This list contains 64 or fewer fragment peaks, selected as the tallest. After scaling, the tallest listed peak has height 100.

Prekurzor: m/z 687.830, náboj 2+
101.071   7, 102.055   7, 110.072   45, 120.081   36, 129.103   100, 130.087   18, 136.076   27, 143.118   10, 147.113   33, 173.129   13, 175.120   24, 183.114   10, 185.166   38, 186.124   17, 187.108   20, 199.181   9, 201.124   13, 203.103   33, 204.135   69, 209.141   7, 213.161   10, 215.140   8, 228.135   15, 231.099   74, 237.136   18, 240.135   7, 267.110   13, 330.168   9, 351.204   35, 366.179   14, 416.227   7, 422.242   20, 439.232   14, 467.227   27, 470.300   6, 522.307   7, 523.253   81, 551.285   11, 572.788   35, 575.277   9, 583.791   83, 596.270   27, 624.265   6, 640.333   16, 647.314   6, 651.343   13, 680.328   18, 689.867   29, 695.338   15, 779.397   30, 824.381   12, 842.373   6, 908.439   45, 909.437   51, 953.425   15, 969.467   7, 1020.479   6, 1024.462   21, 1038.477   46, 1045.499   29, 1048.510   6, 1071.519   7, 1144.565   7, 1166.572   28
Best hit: TEVHEVEEAFGK
Match confidence: near certain, 99%
Not ruled out: none close
Molecular formula: C60H91N15O22; Theoretical neutral mass: 1373.6463 Da; Intensity explained: 68%; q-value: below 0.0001; Stretches of unproven order: T1-E2
Fragment ions:
129.103	y1-H2O
523.253	y9 2+
231.099	b2
204.135	y2
909.437	y8 isotope
110.072	imm H
908.439	y8
120.081	imm F
572.788	y10 2+
351.204	y3
203.103	a2
147.113	y1
779.397	y7
1045.499	y9
596.270	b5
467.227	b4
1024.462	b9
422.242	y4
187.108	y2-NH3
237.136	int(VH)
130.087	y1-NH3
680.328	y6
186.124	y2-H2O
695.338	b6
953.425	b8
366.179	int(EVH)
439.232	a4
267.110	int(HE)
824.381	b7
551.285	y5
330.168	b3
209.141	int(VH-CO)
1144.565	y10
102.055	imm E

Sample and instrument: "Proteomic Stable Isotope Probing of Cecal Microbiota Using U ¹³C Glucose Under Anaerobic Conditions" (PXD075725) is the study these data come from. The sample: organism: mouse cecal microbiota; treatment: 100% U-13C glucose labelling; medium: deoxygenated M9 medium with 0.3 g/L sodium thioglycolate; setting: anaerobic incubation. For digestion, trypsin was used. MS instrument: Orbitrap Fusion Lumos | fragmentation: HCD.